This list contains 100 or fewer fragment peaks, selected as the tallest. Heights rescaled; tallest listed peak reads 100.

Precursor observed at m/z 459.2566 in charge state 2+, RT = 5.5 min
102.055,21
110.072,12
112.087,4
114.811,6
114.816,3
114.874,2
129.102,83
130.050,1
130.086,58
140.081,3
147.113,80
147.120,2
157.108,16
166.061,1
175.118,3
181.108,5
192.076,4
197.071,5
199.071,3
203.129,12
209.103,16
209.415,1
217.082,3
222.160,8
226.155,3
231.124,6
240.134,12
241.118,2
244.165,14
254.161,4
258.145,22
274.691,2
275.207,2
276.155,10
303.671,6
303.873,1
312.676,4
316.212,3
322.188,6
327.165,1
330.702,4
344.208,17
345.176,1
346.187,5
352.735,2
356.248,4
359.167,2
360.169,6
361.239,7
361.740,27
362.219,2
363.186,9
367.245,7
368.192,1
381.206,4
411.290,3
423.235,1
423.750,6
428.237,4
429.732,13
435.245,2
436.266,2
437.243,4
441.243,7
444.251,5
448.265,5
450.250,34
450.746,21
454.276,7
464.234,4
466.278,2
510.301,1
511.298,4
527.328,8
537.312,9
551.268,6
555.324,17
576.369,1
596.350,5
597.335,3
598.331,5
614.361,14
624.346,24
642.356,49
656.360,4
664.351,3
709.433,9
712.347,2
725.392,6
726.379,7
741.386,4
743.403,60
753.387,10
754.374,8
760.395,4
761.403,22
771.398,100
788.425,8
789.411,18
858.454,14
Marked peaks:
- 147.113: y1 +K
- 276.155: y2 +E
- 363.186: y3 +S
- 464.234: y4 +T
- 551.268: y5 +S
- 664.351: y6 +L
- 761.403: y7 +P
- 381.206: y7++
- 254.161: b2 +RP
- 367.245: b3 +L
- 454.276: b4 +S
- 555.324: b5 +T
- 642.356: b6 +S
- 771.398: b7 +E
- 129.102: y1-H2O
- 130.086: y1-NH3
- 258.145: y2-H2O
- 345.176: y3-H2O
- 436.266: b4-H2O
- 537.312: b5-H2O
- 624.346: b6-H2O
- 312.676: b6-H2O++
- 753.387: b7-H2O
- 754.374: b7-NH3
- 527.328: a5
- 614.361: a6
- 743.403: a7
- 450.250: precursor-H2O++
- 450.746: precursor-NH3++
- 199.071: internal SE-H2O
- 217.082: internal SE
- 102.055: immonium E
- 112.087: immonium R-NH3
Possible peptides:
1. RPLSTSEK	very high, 99%
PTMs: none; Formula: C38H68N12O14; Calculated mass: 916.4978 Da; Intensity explained: 65%; Backbone bonds with an ion: 7 of 7; Source protein: E3 ubiquitin-protein ligase RNF123 (RNF123, Q5XPI4); Organism: Homo sapiens; Observed mass: 916.499 Da

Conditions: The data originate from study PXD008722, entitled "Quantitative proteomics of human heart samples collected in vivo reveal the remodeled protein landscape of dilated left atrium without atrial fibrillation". The origin of the sample is Homo sapiens. Proteins were proteolysed with trypsin. Instrument = Q Exactive; fragmentation = HCD.